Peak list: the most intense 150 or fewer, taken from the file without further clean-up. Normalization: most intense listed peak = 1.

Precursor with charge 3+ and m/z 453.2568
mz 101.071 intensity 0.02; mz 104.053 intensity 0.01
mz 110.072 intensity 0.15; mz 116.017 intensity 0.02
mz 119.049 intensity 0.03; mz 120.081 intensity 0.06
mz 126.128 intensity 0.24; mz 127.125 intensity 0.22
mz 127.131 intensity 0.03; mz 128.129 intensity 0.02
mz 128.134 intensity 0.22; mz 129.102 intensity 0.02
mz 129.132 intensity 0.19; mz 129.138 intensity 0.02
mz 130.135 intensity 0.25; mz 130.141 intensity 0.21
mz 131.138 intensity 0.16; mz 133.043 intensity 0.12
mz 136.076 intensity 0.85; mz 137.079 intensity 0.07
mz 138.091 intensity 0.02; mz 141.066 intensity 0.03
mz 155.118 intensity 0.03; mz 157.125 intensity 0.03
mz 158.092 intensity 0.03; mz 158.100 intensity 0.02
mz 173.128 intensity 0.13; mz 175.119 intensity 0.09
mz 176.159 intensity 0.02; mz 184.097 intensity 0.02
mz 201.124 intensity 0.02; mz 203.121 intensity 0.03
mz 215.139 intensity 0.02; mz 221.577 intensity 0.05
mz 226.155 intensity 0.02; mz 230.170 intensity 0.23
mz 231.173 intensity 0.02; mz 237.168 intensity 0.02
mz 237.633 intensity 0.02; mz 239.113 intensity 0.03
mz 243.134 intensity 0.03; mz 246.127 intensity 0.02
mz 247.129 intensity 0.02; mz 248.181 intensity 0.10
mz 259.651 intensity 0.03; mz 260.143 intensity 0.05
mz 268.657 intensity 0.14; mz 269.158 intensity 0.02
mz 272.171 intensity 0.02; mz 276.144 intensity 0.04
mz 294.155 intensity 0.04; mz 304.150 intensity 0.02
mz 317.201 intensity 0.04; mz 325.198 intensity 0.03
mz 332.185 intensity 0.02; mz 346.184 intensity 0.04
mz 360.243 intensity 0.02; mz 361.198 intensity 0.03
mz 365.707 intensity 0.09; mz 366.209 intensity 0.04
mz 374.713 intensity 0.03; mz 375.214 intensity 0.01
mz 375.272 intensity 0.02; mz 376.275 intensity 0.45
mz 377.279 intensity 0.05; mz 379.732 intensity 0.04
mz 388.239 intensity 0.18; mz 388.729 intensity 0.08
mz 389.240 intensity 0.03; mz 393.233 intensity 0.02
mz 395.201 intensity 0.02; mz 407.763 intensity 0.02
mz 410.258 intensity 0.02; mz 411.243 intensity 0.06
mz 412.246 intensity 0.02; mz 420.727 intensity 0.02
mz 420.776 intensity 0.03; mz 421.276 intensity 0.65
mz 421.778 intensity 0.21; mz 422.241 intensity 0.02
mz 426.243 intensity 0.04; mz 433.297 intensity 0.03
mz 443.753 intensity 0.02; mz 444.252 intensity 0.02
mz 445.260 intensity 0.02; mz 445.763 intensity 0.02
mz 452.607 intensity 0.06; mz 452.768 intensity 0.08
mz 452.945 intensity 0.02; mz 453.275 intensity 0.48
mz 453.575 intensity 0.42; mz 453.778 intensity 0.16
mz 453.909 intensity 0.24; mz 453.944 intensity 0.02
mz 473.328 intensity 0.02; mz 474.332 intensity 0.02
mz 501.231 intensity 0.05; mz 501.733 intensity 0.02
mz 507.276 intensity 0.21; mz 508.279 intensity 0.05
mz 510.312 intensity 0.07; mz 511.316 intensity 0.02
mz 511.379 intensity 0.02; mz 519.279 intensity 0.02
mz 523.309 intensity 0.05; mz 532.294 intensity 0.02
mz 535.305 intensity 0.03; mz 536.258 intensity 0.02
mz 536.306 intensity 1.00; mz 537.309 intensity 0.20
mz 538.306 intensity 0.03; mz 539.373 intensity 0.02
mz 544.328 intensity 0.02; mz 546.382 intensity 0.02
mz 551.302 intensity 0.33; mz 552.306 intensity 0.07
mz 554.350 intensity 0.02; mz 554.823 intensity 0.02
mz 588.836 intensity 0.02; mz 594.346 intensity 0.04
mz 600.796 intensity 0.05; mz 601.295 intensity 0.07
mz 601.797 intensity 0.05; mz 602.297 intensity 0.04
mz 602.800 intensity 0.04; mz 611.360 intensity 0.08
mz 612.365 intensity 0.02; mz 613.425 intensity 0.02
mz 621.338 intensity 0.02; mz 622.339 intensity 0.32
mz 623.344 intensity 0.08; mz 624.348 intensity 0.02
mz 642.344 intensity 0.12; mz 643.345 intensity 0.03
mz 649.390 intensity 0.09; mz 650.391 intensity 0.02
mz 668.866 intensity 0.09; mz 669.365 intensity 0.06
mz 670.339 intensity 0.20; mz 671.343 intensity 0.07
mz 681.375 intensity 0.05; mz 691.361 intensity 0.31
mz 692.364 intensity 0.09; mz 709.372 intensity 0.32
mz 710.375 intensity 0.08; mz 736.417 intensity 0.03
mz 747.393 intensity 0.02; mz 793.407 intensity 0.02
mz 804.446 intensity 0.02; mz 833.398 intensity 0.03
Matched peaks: 376.28: y1 +K[+229.1629], 536.31: y2 +C[+57.0215], 268.66: y2^2, 649.39: y3 +I, 325.20: y3^2, 736.42: y4 +S, 317.20: b1 +[+229.1629]-S, 388.24: b2 +A, 551.30: b3 +Y, 622.34: b4 +A, 709.37: b5 +S, 519.28: y2-NH3, 260.14: y2-NH3^2, 691.36: b5-H2O, 804.45: b6-H2O, 360.24: a2, 523.31: a3, 594.35: a4, 681.38: a5, 173.13: internal SI-CO, 201.12: internal SI, 133.04: C(cam) immonium, 136.08: Y immonium, 230.17: cleaved tag, 126.13: reporter, 127.13: reporter, 127.13: reporter, 128.13: reporter, 128.13: reporter, 129.13: reporter, 129.14: reporter, 130.14: reporter, 130.14: reporter, 131.14: reporter, 137.08: Y immonium+i, 231.17: cleaved tag+i, 269.16: y2^2+i, 377.28: y1+i, 389.24: b2+i, 537.31: y2+i, 552.31: b3+i, 623.34: b4+i, 624.35: b4+2i, 650.39: y3+i, 692.36: b5-H2O+i, 710.38: b5+i
Ranking: {"[+229.1629]-SAYASIC[+57.0215]K[+229.1629]": 0.99}
Monoisotopic mass: 1356.7477 Da; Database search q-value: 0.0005; From protein: Phosphoenolpyruvate synthase (DQK91_06945, A0A6P1ZK04); Location: 195-202; Protein's organism: Oceanidesulfovibrio marinus; Stretches of unproven order: none

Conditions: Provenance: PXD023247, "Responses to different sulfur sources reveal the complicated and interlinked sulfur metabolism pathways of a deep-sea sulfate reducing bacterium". Sample species: Oceanidesulfovibrio marinus. Enzymatic digestion was performed using trypsin. Fragmentation was carried out by HCD, with Q Exactive Plus as the instrument.